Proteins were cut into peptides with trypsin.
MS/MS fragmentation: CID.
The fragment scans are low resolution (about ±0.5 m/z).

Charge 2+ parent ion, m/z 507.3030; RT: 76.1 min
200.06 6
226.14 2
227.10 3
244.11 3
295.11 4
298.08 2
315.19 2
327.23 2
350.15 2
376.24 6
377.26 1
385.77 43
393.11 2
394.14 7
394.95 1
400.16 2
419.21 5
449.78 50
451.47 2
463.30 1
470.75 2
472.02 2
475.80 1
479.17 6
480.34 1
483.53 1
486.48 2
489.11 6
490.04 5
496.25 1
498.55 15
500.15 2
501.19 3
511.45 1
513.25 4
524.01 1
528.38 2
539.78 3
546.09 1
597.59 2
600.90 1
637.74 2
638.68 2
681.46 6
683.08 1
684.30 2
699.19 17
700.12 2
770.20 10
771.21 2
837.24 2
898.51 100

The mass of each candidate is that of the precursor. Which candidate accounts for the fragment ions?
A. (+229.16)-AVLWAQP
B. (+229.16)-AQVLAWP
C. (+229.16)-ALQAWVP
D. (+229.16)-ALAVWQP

The answer is A. Matched fragment ions of the b and y series: 8 for A, 3 for B, 2 for C and 3 for D.

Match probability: 95%
Labelled peaks: 898.51 [b6]; 699.19 [b4]; 498.55 [precursor-H2O^2+]; 770.20 [b5]; 681.46 [b4-H2O]; 513.25 [b3]; 227.10 [y2-NH3]; 501.19 [y4]; 244.11 [y2]; 315.19 [y3]; 226.14 [y2-H2O]; 700.12 [b4 isotope]; 771.21 [b5 isotope]